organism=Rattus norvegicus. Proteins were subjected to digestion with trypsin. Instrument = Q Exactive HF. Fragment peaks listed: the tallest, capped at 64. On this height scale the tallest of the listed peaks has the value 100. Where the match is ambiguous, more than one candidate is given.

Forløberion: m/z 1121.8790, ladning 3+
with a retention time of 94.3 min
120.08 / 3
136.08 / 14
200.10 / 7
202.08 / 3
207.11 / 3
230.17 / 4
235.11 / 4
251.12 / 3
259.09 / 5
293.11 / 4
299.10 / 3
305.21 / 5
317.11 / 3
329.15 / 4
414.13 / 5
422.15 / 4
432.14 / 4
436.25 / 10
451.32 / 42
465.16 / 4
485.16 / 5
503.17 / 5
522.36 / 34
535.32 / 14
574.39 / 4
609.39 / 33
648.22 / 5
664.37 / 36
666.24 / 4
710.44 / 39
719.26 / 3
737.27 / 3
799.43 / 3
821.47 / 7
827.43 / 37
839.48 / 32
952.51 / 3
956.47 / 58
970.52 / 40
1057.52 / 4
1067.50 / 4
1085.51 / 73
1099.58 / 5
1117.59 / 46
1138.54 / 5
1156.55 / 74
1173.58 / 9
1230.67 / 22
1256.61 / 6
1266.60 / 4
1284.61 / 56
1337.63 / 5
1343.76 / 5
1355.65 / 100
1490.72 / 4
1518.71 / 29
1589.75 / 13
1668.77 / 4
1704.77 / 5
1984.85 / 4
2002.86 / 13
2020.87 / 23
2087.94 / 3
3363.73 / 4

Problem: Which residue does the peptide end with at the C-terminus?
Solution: K, that is, lysine.

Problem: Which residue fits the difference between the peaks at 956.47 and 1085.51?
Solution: The peaks are 129.04 apart, matching glutamate (E) with residue mass 129.04.

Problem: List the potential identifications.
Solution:
1. (+304.21)-MVEYEEAQAYADDNSLLFMETSAK(+304.21) (confidence 0.99)

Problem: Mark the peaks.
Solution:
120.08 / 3 imm. F
136.08 / 14 imm. Y
200.10 / 7 internal AQ
202.08 / 3 internal NS
207.11 / 3 internal AY-CO
230.17 / 4 unassigned
235.11 / 4 internal AY
251.12 / 3 unassigned
259.09 / 5 internal EE
293.11 / 4 internal EY
299.10 / 3 internal DNS-H2O
305.21 / 5 whole tag
317.11 / 3 internal DNS
329.15 / 4 internal EAQ
414.13 / 5 unassigned
422.15 / 4 internal EYE
432.14 / 4 internal DDNS
436.25 / 10 b1
451.32 / 42 y1
465.16 / 4 internal YADD
485.16 / 5 unassigned
503.17 / 5 unassigned
522.36 / 34 y2
535.32 / 14 b2
574.39 / 4 unassigned
609.39 / 33 y3
648.22 / 5 unassigned
664.37 / 36 b3
666.24 / 4 unassigned
710.44 / 39 y4
719.26 / 3 unassigned
737.27 / 3 unassigned
799.43 / 3 a4
821.47 / 7 y5-H2O
827.43 / 37 b4
839.48 / 32 y5
952.51 / 3 y6-H2O
956.47 / 58 b5
970.52 / 40 y6
1057.52 / 4 a6
1067.50 / 4 b6-H2O
1085.51 / 73 b6
1099.58 / 5 y7-H2O
1117.59 / 46 y7
1138.54 / 5 b7-H2O
1156.55 / 74 b7
1173.58 / 9 unassigned
1230.67 / 22 y8
1256.61 / 6 a8
1266.60 / 4 b8-H2O
1284.61 / 56 b8
1337.63 / 5 b9-H2O
1343.76 / 5 y9
1355.65 / 100 b9
1490.72 / 4 a10
1518.71 / 29 b10
1589.75 / 13 b11
1668.77 / 4 unassigned
1704.77 / 5 b12
1984.85 / 4 unassigned
2002.86 / 13 b15-H2O
2020.87 / 23 b15
2087.94 / 3 unassigned
3363.73 / 4 unassigned

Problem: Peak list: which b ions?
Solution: b1, b2, b3, b4, b5, b6, b7, b8, b9, b10, b11, b12 and b15.

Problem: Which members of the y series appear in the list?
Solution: y1, y2, y3, y4, y5, y6, y7, y8 and y9.

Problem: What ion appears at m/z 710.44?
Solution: The signal at m/z 710.44 is annotated y4: the last 4 residues (TSAK), charge 1+.